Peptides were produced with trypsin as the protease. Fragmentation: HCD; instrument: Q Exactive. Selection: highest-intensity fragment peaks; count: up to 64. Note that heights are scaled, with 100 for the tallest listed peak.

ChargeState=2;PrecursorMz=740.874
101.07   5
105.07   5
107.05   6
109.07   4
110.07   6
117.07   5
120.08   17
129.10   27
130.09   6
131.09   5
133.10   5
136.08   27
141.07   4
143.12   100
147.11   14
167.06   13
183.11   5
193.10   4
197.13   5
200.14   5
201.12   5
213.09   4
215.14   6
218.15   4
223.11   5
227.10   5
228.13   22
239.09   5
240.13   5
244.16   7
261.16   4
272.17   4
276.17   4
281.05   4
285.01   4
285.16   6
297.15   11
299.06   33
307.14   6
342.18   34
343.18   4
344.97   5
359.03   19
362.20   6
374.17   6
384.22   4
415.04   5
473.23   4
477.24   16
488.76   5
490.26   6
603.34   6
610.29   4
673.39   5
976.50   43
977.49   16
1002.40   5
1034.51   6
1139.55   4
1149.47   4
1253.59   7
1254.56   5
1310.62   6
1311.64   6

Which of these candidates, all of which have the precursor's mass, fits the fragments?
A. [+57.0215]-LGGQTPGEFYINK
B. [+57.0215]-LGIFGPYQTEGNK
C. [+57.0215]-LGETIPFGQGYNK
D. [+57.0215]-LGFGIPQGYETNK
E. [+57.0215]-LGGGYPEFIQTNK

It's E: [+57.0215]-LGGGYPEFIQTNK.

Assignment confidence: 85%
Interpreted peaks: y1 at 147.11; y2 at 261.16; y3 at 362.20; y4 at 490.26; y5 at 603.34; y8 at 976.50; y8(2+) at 488.76; y12 at 1310.62; b2 at 228.13; b3 at 285.16; b4 at 342.18; y1-18 at 129.10; y1-17 at 130.09; y4-17 at 473.23; a1 at 143.12; a2 at 200.14; int PE at 227.10; int PEF at 374.17; Q immonium at 101.07; F immonium at 120.08; Y immonium at 136.08; y12 isotope at 1311.64